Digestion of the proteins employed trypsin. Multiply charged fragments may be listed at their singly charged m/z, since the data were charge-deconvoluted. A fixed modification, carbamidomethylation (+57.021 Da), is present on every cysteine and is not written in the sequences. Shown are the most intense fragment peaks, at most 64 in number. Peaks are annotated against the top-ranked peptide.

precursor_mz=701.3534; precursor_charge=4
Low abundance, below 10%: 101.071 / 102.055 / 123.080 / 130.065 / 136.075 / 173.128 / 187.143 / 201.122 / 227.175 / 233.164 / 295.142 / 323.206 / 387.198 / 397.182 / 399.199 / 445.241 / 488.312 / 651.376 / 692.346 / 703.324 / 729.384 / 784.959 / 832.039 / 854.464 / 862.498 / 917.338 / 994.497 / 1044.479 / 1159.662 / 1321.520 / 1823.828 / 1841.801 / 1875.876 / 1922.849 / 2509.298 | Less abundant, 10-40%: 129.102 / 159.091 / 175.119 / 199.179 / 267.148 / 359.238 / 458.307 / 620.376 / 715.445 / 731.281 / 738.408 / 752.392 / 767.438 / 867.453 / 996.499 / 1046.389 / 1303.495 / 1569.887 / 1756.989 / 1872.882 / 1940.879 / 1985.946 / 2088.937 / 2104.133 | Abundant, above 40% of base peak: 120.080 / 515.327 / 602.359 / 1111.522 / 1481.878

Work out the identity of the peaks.
175.119: y1; 359.238: y3; 458.307: y4; 515.327: y5; 602.359: y6; 715.445: y7; 1481.878: y14; 784.959: y15++; 1756.989: y17; 731.281: b6; 1046.389: b8; 1321.520: b11; 1841.801: b16; 1940.879: b17; 1044.479: b18++; 1303.495: b11-H2O; 1922.849: b17-H2O; 173.128: int(TV-CO); 201.122: int(TV); 323.206: int(PPK); 445.241: int(PTVF); 620.376: int(PPKPTV); 101.071: Imm-Q; 102.055: Imm-E; 120.080: Imm-F; 159.091: Imm-W

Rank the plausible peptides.
- DKDDQEWESTSPPKPTVFISGVIAR - near certain

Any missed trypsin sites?
Cleavage was missed after K2, for a total of 1.

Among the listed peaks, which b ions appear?
b6, b8, b11, b16, b17 and b18.